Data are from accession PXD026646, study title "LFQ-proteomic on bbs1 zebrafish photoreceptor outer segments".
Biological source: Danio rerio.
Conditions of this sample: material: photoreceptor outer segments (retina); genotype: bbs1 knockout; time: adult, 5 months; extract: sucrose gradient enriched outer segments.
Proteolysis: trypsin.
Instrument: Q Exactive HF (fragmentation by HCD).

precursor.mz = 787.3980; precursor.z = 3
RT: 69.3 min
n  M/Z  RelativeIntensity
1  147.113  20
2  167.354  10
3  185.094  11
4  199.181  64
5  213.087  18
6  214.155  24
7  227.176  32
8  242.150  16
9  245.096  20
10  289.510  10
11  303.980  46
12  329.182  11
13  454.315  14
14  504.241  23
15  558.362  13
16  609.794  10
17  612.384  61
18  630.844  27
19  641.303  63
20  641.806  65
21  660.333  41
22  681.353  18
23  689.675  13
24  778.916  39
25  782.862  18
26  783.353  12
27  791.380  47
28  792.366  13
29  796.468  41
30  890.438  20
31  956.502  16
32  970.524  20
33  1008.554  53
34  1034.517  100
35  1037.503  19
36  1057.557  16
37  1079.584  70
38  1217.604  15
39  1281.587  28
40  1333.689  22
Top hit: RVVVSAPSPDAPM[+15.9949]FVMGVNQDK
Assignment confidence: confident, 99%
PTMs: oxidation on M13; Elemental formula: C102H166N28O32S2; Error: +2.4 ppm; Matched intensity: 55%; Backbone bonds with an ion: 11 of 21; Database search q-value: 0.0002; Source protein: Glyceraldehyde-3-phosphate dehydrogenase 2 (gapdh-2, Q5MJ86); Organism: Danio rerio; Observed mass: 2359.172 Da
Interpreted peaks: 147.113: y(1) | 185.094: internal-PS | 213.087: internal-PD | 245.096: internal-PM[+15.9949] | 454.315: b(4) | 504.241: y(4) | 612.384: b(6) | 641.303: y(11) 2+ | 641.806: y(11) 2+ 13C | 660.333: y(6) | 782.862: y(14) 2+ | 791.380: y(7) | 796.468: b(8) | 890.438: y(8) | 1008.554: b(10) | 1037.503: y(9) | 1079.584: b(11) | 1217.604: y(11)-CH4SO | 1281.587: y(11)